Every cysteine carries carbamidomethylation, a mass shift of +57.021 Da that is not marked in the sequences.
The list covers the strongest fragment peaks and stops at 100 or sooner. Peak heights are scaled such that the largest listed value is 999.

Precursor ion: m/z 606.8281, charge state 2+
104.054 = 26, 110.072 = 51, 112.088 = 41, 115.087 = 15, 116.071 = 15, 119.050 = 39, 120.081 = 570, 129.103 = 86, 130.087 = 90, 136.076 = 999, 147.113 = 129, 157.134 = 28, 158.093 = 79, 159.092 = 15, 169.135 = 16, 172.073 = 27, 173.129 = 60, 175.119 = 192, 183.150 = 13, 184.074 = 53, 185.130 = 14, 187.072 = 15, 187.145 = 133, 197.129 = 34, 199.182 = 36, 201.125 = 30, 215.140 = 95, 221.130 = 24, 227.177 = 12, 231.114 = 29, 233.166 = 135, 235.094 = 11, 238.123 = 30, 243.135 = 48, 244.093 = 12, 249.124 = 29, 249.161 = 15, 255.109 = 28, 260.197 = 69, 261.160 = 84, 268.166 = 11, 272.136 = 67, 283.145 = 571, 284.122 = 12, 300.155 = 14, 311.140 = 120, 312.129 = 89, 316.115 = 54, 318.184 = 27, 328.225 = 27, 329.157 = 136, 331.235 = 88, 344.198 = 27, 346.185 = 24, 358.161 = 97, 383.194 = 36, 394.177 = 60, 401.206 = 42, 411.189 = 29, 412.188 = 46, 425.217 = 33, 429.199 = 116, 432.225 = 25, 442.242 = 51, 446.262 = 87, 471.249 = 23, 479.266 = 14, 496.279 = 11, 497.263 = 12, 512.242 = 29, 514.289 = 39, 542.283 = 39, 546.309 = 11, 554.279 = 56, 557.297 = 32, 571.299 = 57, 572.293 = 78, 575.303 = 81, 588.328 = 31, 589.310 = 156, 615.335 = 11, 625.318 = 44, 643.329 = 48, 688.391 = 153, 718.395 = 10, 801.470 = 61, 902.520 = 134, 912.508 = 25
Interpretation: YFTLLEDAIK
Confidence in the match: near certain, 99%
Competing matches: none close
Bond coverage: 8 of 9 | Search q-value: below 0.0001 | Source protein: Nucleoporin NUP188 (NCU00199, Q7RXM6) | Protein positions: 257-266 | Taxon: Neurospora crassa | Neutral mass: 1211.642 Da
What each peak is:
- imm. F, 120.08
- y1-H2O, 129.10
- y1-NH3, 130.09
- imm. Y, 136.08
- y1, 147.11
- int(AI-CO), 157.13
- int(AI), 185.13
- int(DA), 187.07
- int(TL-CO), 187.15
- int(TL-H2O), 197.13
- int(LL-CO), 199.18
- int(TL), 215.14
- int(FT-CO), 221.13
- int(LL), 227.18
- int(FT-H2O), 231.11
- int(LE), 243.14
- int(FT), 249.12
- y2, 260.20
- a2, 283.15
- int(DAI), 300.16
- b2, 311.14
- int(EDA), 316.12
- int(TLL), 328.23
- y3, 331.24
- int(LED), 358.16
- b3-H2O, 394.18
- b3, 412.19
- int(LEDA), 429.20
- y4, 446.26
- int(LLED), 471.25
- y5-H2O, 557.30
- y5, 575.30
- y6, 688.39
- y7, 801.47
- y8, 902.52

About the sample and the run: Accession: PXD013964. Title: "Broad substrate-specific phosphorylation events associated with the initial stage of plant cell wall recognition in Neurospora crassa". Material from Neurospora crassa was analysed. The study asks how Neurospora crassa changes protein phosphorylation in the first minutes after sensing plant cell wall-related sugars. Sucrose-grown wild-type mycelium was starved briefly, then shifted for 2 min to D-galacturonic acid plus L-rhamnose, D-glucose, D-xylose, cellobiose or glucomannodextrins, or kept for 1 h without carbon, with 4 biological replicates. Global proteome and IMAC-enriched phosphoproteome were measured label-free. Sample conditions: strain: FGSC 2489; genotype: wild type; medium: Vogel's salts, pre-grown on 2% sucrose; treatment: cellobiose; dose: 0.5%; time: 2 minute. Proteolysis: trypsin. The mass spectrometer used for acquisition was Q Exactive.